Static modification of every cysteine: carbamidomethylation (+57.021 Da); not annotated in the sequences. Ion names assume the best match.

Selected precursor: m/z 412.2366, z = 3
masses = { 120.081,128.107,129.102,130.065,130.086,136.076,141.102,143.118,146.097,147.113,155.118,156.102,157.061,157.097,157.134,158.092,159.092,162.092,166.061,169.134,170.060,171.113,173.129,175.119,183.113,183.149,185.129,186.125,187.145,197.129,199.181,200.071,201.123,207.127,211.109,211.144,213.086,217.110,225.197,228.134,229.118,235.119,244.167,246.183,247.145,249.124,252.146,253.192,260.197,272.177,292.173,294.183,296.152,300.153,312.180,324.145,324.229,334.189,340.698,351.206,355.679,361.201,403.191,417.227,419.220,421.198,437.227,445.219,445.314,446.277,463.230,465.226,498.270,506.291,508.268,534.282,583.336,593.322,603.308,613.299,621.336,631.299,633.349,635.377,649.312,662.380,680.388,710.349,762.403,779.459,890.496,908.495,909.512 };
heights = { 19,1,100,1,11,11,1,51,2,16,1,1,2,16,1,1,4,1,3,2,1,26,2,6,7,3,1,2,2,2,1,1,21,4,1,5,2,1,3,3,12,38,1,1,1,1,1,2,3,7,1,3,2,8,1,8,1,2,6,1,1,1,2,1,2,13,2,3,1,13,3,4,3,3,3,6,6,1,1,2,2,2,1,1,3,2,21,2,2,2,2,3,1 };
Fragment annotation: 147.113 (y1), 260.197 (y2), 446.277 (y3), 583.336 (y4), 292.173 (y4++), 680.388 (y5), 340.698 (y5++), 779.459 (y6), 908.495 (y7), 157.097 (b2), 228.134 (b3), 130.086 (y1-NH3), 890.496 (y7-H2O), 129.102 (a2), 300.153 (internal AVE), 334.189 (internal VPH), 421.198 (internal PHW), 437.227 (internal HWI), 463.230 (internal EVPH), 534.282 (internal PHWI), 159.092 (imm(W))
Top hit: GVAVEVPHWIK 0.99
Chemical formula: C59H91N15O14 | Explained intensity: 43% | Backbone bonds with an ion: 9 of 10 | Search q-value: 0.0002 | Source protein: Pyruvate-ferredoxin oxidoreductase (TDE_2198, Q73KL9) | Protein positions: 676-686 | Residues whose order the peaks leave open: G1-V2

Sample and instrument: Sample organism: Treponema denticola ATCC 35405. Recorded for this sample: strain: ATCC 35405. Digestion protease: trypsin. Data were collected on Q Exactive.